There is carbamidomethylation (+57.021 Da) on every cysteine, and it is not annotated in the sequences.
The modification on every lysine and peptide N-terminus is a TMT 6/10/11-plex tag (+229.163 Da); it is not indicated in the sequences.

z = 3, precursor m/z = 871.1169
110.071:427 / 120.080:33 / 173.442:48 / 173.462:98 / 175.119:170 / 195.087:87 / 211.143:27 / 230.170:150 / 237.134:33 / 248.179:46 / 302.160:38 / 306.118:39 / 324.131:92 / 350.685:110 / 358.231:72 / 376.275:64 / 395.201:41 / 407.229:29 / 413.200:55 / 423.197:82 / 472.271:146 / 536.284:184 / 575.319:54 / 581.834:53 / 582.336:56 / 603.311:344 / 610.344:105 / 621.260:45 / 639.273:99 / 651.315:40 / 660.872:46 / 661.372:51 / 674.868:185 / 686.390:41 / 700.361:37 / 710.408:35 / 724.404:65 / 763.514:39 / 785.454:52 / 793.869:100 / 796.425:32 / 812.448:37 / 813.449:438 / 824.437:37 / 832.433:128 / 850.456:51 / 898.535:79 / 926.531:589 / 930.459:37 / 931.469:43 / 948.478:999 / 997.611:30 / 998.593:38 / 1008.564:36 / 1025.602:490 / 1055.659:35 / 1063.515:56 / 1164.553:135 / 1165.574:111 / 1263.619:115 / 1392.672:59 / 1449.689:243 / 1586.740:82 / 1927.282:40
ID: QNMPLLVHGEVTDPSIDVFDR
Confidence: very high, 99%
PTMs: only the fixed ones
Elemental formula: C112[13C]4H184N29[15N]O36S
Calculated mass: 2610.3315 Da
Mass error: -1.0 ppm
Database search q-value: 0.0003
Protein match: Dihydroorotase, mitochondrial (PYR4, O04904)
Residues: 161-181
Precursor neutral mass: 2610.329 Da
Order not shown by the fragments: P14-I16, V18-D20
Ions assigned: y1 = 175.119 | y4 = 536.284 | y5 = 651.315 | y8 = 948.478 | y9 = 1063.515 | y10 = 1164.553 | y11 = 1263.619 | y12 = 1392.672 | y13 = 1449.689 | y14 = 1586.740 | y14^2+ = 793.869 | b1 = 358.231 | b2 = 472.271 | b3 = 603.311 | b4 = 700.361 | b5 = 813.449 | b6 = 926.531 | b7 = 1025.602 | b8^2+ = 581.834 | b9^2+ = 610.344 | b10^2+ = 674.868 | b11^2+ = 724.404 | b13^2+ = 832.433 | y8-18 = 930.459 | b5-17 = 796.425 | b7-17 = 1008.564 | a3 = 575.319 | a5 = 785.454 | a6 = 898.535 | a7 = 997.611 | int. HG = 195.087 | int. PL = 211.143 | int. VH = 237.134 | int. HGE-18 = 306.118 | int. HGE = 324.131 | int. VTDP = 413.200 | int. VHGE = 423.197 | immonium H = 110.071 | immonium F = 120.080 | whole tag = 230.170 | b8^2+ isotope = 582.336 | y8-18 isotope = 931.469

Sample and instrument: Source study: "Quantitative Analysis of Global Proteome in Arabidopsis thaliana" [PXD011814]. Species of origin: Arabidopsis thaliana. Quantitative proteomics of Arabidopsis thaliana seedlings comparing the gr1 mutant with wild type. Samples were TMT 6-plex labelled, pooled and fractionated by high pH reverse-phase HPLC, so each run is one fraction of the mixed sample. Proteolytic enzyme: trypsin. These are HCD spectra acquired on Q Exactive.